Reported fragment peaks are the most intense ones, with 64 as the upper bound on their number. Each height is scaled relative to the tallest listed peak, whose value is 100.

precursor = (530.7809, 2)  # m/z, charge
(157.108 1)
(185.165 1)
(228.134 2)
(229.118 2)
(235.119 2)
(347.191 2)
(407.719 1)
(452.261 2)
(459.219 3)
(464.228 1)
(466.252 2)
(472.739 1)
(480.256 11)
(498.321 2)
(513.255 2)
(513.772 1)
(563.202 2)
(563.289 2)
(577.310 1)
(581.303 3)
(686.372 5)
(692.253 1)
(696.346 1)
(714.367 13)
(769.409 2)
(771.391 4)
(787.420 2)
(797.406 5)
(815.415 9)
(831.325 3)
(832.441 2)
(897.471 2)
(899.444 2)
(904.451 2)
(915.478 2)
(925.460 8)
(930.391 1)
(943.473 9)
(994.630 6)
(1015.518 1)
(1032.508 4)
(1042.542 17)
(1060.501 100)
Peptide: RPPEPHTQV
Est. probability: 99%
Also possible: none in contention
Modified residues: none | Chemical formula: C46H73N15O14 | Calculated mass: 1059.5461 Da | Mass error: +1.0 ppm | Explained intensity: 33% | Bonds covered: 6 of 8 | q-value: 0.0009 | Source protein: Msx2-interacting protein (SPEN, Q96T58) | Species: Homo sapiens
Matched peaks: 228.134 (y2-H2O) | 229.118 (y2-NH3) | 347.191 (y3) | 452.261 (a4) | 464.228 (int(PHTQ)) | 480.256 (b4) | 563.289 (y5-H2O) | 577.310 (b5) | 581.303 (y5) | 686.372 (a6) | 714.367 (b6) | 787.420 (a7) | 797.406 (b7-H2O) | 815.415 (b7) | 904.451 (y8) | 915.478 (a8) | 925.460 (b8-H2O) | 943.473 (b8)

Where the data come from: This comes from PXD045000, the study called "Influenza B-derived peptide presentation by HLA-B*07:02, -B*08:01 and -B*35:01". The sample comes from Homo sapiens. The peptides were analyzed without enzymatic digestion. What were the spectra measured on? Q Exactive.